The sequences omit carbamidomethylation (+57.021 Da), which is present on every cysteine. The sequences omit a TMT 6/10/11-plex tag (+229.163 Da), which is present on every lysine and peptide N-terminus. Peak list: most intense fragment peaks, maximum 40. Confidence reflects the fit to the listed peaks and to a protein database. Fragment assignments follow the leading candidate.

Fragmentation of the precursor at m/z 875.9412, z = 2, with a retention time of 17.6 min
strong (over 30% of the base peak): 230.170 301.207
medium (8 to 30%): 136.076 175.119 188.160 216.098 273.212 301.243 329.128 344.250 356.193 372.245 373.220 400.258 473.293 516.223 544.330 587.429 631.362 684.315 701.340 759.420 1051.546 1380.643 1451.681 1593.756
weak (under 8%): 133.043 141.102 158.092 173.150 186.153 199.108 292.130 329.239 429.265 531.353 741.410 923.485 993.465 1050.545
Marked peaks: 133.043: C(cam) immonium | 136.076: Y immonium | 158.092: y1-NH3 | 175.119: y1 | 199.108: internal PT | 216.098: internal SQ | 230.170: whole tag | 273.212: a1 | 292.130: internal QY | 301.207: b1 | 329.128: internal PAC | 344.250: a2 | 356.193: y3-NH3 | 372.245: b2 | 373.220: y3 | 473.293: b3 | 516.223: y4-NH3 | 544.330: b4 | 631.362: b5 | 684.315: y6-NH3 | 701.340: y6 | 741.410: b6-H2O | 759.420: b6 | 1050.545: b8 | 1051.546: b8 iso1
Candidate peptides:
1. AATASQYQPACPTR	very high, 99%
PTMs: only the fixed ones | Share of listed intensity explained: 78% | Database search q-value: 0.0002 | Stretches of unproven order: Y7-Q8, P9-C11, P12-T13

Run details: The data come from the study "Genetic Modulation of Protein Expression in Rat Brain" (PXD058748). Material from Rattus norvegicus was analysed. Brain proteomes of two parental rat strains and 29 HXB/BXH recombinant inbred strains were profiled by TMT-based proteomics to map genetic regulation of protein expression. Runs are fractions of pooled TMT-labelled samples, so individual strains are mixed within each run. Conditions of this sample: material: whole brain. Proteolysis was carried out with trypsin. MS instrument: Orbitrap Fusion | fragmentation: HCD.